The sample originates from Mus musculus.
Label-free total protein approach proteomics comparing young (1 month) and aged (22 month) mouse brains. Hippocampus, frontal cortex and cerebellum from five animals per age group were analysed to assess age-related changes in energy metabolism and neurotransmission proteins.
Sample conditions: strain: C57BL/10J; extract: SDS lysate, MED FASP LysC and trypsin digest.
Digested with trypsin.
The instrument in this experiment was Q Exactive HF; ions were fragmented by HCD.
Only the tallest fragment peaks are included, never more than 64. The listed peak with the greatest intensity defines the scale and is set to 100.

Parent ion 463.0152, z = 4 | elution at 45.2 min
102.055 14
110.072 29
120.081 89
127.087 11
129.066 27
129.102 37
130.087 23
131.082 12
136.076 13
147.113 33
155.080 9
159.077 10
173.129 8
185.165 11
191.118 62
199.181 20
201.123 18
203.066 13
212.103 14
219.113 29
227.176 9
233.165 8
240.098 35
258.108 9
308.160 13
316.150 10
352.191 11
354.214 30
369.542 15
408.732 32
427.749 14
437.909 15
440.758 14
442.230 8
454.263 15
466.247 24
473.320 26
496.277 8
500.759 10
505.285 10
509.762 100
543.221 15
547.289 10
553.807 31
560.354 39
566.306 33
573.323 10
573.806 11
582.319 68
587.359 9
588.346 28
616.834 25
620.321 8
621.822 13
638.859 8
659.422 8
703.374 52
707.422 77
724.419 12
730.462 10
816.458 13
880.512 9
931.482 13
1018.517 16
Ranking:
- ILSASTIGPEGVHQRGVK (prob. 0.99)
Modified residues: none | Calculated mass: 1848.0217 Da | Error: +5.4 ppm | Backbone bonds with an ion: 9 of 17 | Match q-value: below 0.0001 | Stretches of unproven order: S3-T6, G11-V12, Q14-V17
What each peak is: 102.055 = Imm-E, 110.072 = Imm-H, 129.102 = y1-18, 130.087 = y1-17, 147.113 = y1, 199.181 = a2, 227.176 = b2, 369.542 = y10(3+), 440.758 = y8(2+), 454.263 = b5-18, 496.277 = y9-18(2+), 505.285 = y9(2+), 553.807 = y10(2+), 573.323 = b6, 573.806 = y11-17(2+), 582.319 = y11(2+), 587.359 = y5, 638.859 = y12(2+), 724.419 = y6, 880.512 = y8
Looks chimeric with: EQISDIDDAVRK/3 at m/z 463.57, with 258.108 = b2, 473.320 = y4, 588.346 = y5, 703.374 = y6, 816.458 = y7, 931.482 = y8, 1018.517 = y9